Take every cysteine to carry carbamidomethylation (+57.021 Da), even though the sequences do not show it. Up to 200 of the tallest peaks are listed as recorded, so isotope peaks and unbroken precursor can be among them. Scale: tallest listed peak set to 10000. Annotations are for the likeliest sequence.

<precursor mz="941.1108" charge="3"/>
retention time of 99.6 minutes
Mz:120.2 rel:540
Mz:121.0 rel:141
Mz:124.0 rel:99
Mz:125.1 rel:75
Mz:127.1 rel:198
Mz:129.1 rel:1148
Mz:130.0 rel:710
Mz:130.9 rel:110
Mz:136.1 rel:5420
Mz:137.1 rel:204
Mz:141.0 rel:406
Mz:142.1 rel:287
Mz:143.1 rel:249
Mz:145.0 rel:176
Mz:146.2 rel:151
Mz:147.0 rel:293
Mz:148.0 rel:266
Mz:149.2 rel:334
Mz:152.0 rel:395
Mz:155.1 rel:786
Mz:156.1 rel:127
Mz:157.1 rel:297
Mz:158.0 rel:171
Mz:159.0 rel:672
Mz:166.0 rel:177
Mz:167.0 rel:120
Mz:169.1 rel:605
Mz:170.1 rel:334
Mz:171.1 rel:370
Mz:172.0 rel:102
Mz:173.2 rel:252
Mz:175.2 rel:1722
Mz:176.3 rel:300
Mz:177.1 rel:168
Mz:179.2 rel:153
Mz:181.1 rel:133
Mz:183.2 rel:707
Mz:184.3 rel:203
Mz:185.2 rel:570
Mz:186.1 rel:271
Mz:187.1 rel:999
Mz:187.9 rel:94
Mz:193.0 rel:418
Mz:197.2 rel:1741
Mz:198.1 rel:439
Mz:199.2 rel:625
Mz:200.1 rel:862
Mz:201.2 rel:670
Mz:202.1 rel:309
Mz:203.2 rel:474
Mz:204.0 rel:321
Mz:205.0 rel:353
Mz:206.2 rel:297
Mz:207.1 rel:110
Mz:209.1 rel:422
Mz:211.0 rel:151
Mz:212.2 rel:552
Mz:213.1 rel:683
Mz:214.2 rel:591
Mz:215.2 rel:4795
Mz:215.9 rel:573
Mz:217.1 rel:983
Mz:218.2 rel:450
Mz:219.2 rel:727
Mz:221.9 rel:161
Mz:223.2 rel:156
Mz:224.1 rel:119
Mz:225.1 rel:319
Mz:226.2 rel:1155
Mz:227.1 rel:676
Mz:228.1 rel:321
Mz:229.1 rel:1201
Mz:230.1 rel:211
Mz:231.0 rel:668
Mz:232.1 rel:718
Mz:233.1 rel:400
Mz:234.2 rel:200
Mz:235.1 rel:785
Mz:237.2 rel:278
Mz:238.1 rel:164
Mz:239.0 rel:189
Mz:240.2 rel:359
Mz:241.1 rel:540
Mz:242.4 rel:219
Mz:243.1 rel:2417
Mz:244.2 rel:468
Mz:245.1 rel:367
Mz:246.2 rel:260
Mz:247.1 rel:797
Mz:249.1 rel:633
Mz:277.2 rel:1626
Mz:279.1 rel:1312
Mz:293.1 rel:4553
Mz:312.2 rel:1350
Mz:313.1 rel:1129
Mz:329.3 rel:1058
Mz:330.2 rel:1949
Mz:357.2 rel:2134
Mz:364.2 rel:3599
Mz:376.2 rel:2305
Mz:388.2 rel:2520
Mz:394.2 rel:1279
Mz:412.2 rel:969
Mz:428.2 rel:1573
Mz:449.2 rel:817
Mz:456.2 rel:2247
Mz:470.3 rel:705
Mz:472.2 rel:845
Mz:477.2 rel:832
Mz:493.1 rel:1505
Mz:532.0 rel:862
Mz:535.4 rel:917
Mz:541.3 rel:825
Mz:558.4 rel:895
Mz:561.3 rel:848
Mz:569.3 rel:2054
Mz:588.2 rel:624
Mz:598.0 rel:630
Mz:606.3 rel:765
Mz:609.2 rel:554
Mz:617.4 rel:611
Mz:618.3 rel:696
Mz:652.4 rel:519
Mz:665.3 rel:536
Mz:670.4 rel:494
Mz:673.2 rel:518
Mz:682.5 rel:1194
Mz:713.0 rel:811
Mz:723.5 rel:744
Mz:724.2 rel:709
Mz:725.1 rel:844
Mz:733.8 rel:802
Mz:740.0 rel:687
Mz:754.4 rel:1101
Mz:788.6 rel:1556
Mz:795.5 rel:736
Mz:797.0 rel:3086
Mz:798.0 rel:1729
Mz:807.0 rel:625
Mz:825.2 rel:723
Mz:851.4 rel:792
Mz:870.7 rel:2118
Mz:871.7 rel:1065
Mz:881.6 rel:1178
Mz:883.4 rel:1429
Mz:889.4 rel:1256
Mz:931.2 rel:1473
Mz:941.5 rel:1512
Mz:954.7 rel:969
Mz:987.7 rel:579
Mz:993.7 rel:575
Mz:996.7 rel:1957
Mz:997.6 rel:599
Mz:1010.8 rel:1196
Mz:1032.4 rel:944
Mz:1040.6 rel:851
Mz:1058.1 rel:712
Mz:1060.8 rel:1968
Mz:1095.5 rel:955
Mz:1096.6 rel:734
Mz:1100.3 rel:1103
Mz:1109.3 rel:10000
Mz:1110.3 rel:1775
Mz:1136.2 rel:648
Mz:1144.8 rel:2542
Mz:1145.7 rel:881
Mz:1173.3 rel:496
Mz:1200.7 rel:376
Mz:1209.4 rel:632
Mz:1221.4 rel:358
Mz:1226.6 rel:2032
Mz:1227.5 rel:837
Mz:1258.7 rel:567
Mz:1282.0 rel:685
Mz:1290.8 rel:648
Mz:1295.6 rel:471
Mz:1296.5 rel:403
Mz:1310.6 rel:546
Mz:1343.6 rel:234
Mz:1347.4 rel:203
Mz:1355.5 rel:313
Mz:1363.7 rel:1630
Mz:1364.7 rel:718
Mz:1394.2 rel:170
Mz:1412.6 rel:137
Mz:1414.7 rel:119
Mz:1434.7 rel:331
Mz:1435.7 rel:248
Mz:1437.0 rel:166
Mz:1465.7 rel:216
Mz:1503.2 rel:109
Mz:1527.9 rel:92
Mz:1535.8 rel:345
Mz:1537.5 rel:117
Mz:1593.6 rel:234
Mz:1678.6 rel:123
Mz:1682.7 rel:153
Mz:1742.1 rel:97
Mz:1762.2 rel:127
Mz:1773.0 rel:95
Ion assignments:
136.1 → immonium Y
215.2 → b2+
797.0 → y13++
388.2 → y3-NH3+
870.7 → y14++
330.2 → b3+
197.2 → b2-H2O+
312.2 → b3-H2O+
129.1 → y1-H2O+
187.1 → a2+
1095.5 → y8+
1040.6 → b18-H2O++
561.3 → y4+
477.2 → b4+
449.2 → a4+
713.0 → y11++
795.5 → y6+
1096.6 → y8+ iso1
1058.1 → y17++
120.2 → immonium F
1295.6 → y10+
1296.5 → y10+ iso1
147.0 → y1+
Proposed sequence: LTDFMVEFVFPAEAEYHAYREEK [99%]
Formula: C131H185N29O39S
Theoretical neutral mass: 2820.3105 Da
Mass error: +0.0 ppm
Bonds covered: 12 of 22
Residues whose order the peaks leave open: L1-T2, M5-V6, E7-V9, P11-A12, A14-E15, Y16-H17, A18-Y19, R20-E22

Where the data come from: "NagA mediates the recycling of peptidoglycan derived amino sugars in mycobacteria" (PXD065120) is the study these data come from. This one is from Mycolicibacterium smegmatis. Recorded for this sample: material: whole cells; medium: Middlebrook 7H9; time: mid-exponential phase (OD600 0.8); genotype: nagA deletion mutant. Proteolysis: trypsin. Spectrometer: Orbitrap Fusion. The fragment scans are low resolution (about ±0.5 m/z).